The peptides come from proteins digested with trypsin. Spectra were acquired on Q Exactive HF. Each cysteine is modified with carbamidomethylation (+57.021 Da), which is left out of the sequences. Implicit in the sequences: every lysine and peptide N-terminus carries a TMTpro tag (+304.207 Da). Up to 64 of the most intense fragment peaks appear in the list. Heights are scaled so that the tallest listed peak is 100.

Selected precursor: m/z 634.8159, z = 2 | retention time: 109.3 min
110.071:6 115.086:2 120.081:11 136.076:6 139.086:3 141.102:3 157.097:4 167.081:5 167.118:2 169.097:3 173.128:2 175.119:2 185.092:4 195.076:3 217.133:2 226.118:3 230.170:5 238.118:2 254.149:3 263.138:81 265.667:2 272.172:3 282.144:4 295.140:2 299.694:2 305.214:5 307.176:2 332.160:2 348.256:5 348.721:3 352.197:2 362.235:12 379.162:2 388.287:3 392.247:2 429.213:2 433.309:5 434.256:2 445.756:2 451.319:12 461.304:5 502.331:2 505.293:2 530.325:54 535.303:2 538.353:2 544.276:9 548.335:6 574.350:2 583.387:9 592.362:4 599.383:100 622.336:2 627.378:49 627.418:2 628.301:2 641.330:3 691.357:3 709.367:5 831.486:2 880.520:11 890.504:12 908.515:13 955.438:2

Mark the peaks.
263.14: y2
544.28: y5
641.33: y6
362.24: b1
461.30: b2
628.30: b3
332.16: y3-H2O
429.21: y4-H2O
530.33: b3-H3PO4
627.38: b4-H3PO4
908.52: b7-H3PO4
433.31: a2
157.10: int. PS-CO
167.08: int. PS-H2O
185.09: int. PS
282.14: int. PPS
120.08: Imm-F
305.21: whole tag

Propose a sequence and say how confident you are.
GVS[Phospho]PPPSPF (99%)

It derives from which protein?
FRY microtubule binding protein (Fry, A0A096MKB4), residues 2699 to 2707.

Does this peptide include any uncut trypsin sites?
No.

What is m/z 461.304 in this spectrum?
Ion b2 is the peak at m/z 461.304: the first 2 residues (GV), charge 1+.